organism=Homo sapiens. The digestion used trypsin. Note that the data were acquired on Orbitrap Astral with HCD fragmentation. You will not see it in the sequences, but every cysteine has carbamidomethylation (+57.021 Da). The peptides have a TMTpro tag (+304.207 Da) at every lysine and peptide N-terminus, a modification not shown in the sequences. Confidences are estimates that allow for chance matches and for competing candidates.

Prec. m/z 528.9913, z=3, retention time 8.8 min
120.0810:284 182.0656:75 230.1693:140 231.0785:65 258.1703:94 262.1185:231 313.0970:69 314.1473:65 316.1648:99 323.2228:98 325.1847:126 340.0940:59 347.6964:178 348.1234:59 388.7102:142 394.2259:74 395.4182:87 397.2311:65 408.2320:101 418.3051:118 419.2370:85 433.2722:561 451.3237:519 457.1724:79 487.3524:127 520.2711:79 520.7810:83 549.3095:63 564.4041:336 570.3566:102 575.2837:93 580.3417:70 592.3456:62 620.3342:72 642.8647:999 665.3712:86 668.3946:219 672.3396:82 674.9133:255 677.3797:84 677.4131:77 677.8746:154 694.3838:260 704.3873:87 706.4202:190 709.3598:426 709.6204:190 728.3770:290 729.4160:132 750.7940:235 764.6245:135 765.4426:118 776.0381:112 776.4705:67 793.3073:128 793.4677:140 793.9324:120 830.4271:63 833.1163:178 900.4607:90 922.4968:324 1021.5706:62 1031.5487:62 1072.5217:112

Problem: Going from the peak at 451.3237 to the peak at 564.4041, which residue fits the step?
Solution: Observed 113.0804, residue mass 113.0841, matched to leucine or isoleucine (L/I).

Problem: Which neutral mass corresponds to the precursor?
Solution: It is 1583.952 Da, since (m/z − 1.00728) × 3 gives that value.

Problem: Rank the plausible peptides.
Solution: QFNVEVLK
P(correct): 0.99

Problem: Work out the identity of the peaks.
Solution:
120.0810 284 immonium F
182.0656 75 n/a
230.1693 140 n/a
231.0785 65 n/a
258.1703 94 n/a
262.1185 231 n/a
313.0970 69 n/a
314.1473 65 n/a
316.1648 99 n/a
323.2228 98 n/a
325.1847 126 n/a
340.0940 59 n/a
347.6964 178 n/a
348.1234 59 n/a
388.7102 142 n/a
394.2259 74 n/a
395.4182 87 n/a
397.2311 65 n/a
408.2320 101 n/a
418.3051 118 n/a
419.2370 85 n/a
433.2722 561 b1
451.3237 519 y1
457.1724 79 n/a
487.3524 127 n/a
520.2711 79 n/a
520.7810 83 n/a
549.3095 63 n/a
564.4041 336 y2
570.3566 102 n/a
575.2837 93 n/a
580.3417 70 b2
592.3456 62 n/a
620.3342 72 n/a
642.8647 999 n/a
665.3712 86 n/a
668.3946 219 n/a
672.3396 82 n/a
674.9133 255 n/a
677.3797 84 n/a
677.4131 77 n/a
677.8746 154 n/a
694.3838 260 b3
704.3873 87 n/a
706.4202 190 n/a
709.3598 426 n/a
709.6204 190 n/a
728.3770 290 n/a
729.4160 132 n/a
750.7940 235 n/a
764.6245 135 n/a
765.4426 118 n/a
776.0381 112 n/a
776.4705 67 n/a
793.3073 128 n/a
793.4677 140 n/a
793.9324 120 n/a
830.4271 63 n/a
833.1163 178 n/a
900.4607 90 n/a
922.4968 324 b5
1021.5706 62 b6
1031.5487 62 n/a
1072.5217 112 n/a

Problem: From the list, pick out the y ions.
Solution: y1 and y2.

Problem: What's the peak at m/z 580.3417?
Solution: You are looking at b2 at m/z 580.3417, which corresponds to the first 2 residues (QF), charge 1+.